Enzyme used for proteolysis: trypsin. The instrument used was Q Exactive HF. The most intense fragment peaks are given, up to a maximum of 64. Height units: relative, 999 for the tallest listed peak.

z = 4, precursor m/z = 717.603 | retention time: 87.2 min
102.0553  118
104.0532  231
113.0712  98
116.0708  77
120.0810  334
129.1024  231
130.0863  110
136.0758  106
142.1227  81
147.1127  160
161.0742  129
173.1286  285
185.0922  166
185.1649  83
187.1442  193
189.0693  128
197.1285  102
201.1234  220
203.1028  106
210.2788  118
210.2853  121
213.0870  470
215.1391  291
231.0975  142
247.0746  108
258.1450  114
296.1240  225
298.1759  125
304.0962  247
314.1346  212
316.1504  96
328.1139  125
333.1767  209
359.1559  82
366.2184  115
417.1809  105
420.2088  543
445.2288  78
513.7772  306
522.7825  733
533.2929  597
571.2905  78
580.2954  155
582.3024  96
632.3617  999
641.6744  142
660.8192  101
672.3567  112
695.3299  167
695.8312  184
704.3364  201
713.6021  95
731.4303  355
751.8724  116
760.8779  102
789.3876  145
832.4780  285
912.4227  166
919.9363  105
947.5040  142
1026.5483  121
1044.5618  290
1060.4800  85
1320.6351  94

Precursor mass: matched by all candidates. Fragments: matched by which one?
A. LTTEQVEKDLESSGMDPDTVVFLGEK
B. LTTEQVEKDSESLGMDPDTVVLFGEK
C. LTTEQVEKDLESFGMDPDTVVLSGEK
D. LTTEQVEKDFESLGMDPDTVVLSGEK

Answer: D
Per candidate, the matched b and y ions number 7 for A, 8 for B, 18 for C and 21 for D.

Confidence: very high
Fragment assignments: y1 = 147.11, y3 = 333.18, y4 = 420.21, y5 = 533.29, y6 = 632.36, y7 = 731.43, y7++ = 366.22, y8 = 832.48, y9 = 947.50, y10 = 1044.56, y10++ = 522.78, y11++ = 580.30, b2 = 215.14, b4 = 445.23, b6 = 672.36, b11 = 1320.64, b11++ = 660.82, b12++ = 704.34, b13++ = 760.88, b14++ = 789.39, b16++ = 912.42, y1-H2O = 129.10, y1-NH3 = 130.09, y2-H2O = 258.15, y3-NH3 = 316.15, y10-H2O = 1026.55, y10-H2O++ = 513.78, y11-H2O++ = 571.29, b2-H2O = 197.13, b3-H2O = 298.18, b12-H2O++ = 695.33, b13-H2O++ = 751.87, b19-NH3++ = 1060.48, a2 = 187.14, GM-CO internal = 161.07, SL-CO internal = 173.13, DP-CO internal = 185.09, GM internal = 189.07, SL internal = 201.12, TT internal = 203.10, DP internal = 213.09, TE internal = 231.10, MD internal = 247.07, PDT-H2O internal = 296.12, GMD internal = 304.10, PDT internal = 314.13, DPD internal = 328.11, TEQ internal = 359.16, LGMD internal = 417.18, Imm-E = 102.06, Imm-M = 104.05, Imm-F = 120.08, b12-H2O++ isotope = 695.83